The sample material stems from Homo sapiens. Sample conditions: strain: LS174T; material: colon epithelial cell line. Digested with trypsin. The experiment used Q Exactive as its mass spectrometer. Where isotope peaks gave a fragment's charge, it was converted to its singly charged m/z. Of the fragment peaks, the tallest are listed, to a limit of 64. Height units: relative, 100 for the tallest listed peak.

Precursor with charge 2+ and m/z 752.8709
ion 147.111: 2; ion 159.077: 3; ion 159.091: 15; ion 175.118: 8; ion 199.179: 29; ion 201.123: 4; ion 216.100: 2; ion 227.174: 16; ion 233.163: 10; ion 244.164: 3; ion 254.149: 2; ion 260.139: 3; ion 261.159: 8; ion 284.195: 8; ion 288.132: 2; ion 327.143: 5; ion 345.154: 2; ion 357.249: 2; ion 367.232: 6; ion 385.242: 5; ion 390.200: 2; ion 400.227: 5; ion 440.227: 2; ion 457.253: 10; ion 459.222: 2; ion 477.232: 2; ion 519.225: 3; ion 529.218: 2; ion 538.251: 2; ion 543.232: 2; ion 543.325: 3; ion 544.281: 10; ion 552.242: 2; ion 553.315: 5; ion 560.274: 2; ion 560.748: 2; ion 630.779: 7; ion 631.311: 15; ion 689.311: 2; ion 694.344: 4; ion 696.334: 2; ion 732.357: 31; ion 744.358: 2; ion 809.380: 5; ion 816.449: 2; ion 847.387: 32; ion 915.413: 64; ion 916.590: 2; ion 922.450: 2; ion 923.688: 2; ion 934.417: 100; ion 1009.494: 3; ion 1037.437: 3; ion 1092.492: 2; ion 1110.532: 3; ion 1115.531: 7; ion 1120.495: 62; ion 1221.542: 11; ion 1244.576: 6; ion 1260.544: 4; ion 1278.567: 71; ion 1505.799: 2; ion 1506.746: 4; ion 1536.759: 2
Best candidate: LLGTWSDTSSGGPAR
Confidence: 99%
Also possible: -
PTMs: none
Molecular formula: C64H101N19O23
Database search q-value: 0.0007
From protein: Protein transport protein Sec61 subunit alpha isoform 1 (SEC61A1, P61619)
Protein's organism: Homo sapiens
Specificity: one end was not made by the enzyme
Peak assignments:
  159.077 internal-GT
  159.091 immonium W
  175.118 y1
  199.179 a2
  227.174 b2
  260.139 internal-TW-CO
  284.195 b3
  288.132 internal-TW
  327.143 internal-GTW-H2O
  345.154 internal-GTW
  357.249 a4
  367.232 b4-H2O
  385.242 b4
  400.227 y4
  440.227 y5-NH3
  457.253 y5
  544.281 y6
  552.242 y11-NH3++
  553.315 b5-H2O
  560.748 y11++
  630.779 y13-H2O++
  631.311 y7
  696.334 y14++
  732.357 y8
  744.358 prec-NH3++
  847.387 y9
  934.417 y10
  1120.495 y11
  1221.542 y12
  1260.544 y13-H2O
  1278.567 y13